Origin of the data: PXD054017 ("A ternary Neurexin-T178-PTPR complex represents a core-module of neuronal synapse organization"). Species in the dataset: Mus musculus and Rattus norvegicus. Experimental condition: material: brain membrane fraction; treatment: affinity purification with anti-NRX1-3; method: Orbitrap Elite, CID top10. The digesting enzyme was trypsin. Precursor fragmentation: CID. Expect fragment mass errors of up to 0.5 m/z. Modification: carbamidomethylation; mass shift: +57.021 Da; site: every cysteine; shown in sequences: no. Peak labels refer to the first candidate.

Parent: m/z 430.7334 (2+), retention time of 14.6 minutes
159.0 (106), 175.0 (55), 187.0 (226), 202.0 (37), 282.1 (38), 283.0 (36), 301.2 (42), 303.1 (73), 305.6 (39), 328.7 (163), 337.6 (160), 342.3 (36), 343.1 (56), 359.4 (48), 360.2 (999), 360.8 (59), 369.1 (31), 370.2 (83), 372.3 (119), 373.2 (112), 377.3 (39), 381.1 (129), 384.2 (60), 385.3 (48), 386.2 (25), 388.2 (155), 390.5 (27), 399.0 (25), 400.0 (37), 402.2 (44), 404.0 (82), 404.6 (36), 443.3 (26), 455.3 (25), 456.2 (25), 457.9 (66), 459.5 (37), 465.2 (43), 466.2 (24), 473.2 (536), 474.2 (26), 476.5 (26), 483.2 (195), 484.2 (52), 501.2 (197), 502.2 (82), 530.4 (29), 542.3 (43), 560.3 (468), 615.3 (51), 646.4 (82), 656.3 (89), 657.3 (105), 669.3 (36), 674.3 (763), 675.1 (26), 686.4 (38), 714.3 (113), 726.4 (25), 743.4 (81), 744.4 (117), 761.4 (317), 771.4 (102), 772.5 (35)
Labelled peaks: 175.0 y1 +R, 303.1 y2 +Q, 360.2 y3 +G, 473.2 y4 +L, 560.3 y5 +S, 674.3 y6 +N, 337.6 y6++, 761.4 y7 +S, 381.1 y7++, 187.0 b2 +VS, 301.2 b3 +N, 388.2 b4 +S, 501.2 b5 +L, 686.4 b7 +GQ, 343.1 y3-NH3, 542.3 y5-H2O, 656.3 y6-H2O, 657.3 y6-NH3, 328.7 y6-H2O++, 743.4 y7-H2O, 744.4 y7-NH3, 372.3 y7-H2O++, 370.2 b4-H2O, 483.2 b5-H2O, 669.3 b7-NH3, 159.0 a2, 474.2 y4 M+1, 502.2 b5 M+1, 675.1 y6 M+1
Potential peptides:
- VSNSLGQR (secure, 99%)
Mods: none
Formula: C34H61N13O13
Precursor mass error: +1.2 ppm
Cleavages seen: 7 of 7
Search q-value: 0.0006
Protein: Nectin-3 (Nectin3, Q9JLB9)
Taxon: Mus musculus
Observed mass: 859.452 Da